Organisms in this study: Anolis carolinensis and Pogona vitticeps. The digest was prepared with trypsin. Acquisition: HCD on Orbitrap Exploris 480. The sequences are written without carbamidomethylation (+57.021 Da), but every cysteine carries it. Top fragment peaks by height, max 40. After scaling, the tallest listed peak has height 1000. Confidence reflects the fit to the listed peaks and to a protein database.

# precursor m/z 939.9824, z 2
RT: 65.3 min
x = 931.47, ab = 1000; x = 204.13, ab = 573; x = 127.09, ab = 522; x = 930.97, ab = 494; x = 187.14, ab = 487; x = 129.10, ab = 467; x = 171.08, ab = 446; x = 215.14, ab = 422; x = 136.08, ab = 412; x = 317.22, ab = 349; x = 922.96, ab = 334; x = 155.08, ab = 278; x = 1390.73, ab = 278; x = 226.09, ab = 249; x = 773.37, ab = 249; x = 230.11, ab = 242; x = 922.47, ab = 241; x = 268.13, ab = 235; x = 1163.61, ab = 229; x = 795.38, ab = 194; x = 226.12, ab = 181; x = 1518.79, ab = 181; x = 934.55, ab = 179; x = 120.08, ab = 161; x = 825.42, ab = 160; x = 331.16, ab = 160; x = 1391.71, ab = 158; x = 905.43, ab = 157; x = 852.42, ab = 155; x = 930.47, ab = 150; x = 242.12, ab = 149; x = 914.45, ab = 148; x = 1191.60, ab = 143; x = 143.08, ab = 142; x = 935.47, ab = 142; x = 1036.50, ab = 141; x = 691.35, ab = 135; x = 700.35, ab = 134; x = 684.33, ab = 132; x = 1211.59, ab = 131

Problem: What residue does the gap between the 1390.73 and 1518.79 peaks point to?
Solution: With a residue mass of 128.06, glutamine (Q) matches the gap of 128.06.

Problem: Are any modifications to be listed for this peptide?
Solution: The answer is no.

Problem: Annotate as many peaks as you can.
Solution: 129.10 [y1-H2O+], 136.08 [Imm-Y], 204.13 [y2+], 230.11 [b2+], 317.22 [y3+], 691.35 [b12-H2O++], 700.35 [b12++], 773.37 [b13-NH3++], 825.42 [y14++], 930.97 [precursor-H2O++], 931.47 [precursor-NH3++], 934.55 [y8+], 1163.61 [y10+], 1390.73 [y12+], 1518.79 [y13+]

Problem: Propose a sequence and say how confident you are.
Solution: QTMQNLNDRLANYLGK (prob. 0.99)

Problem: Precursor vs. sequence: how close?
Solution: Theoretical m/z 939.9782; mass error +4.5 ppm.

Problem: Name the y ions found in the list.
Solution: y2, y3, y8, y10, y12, y13 and y14.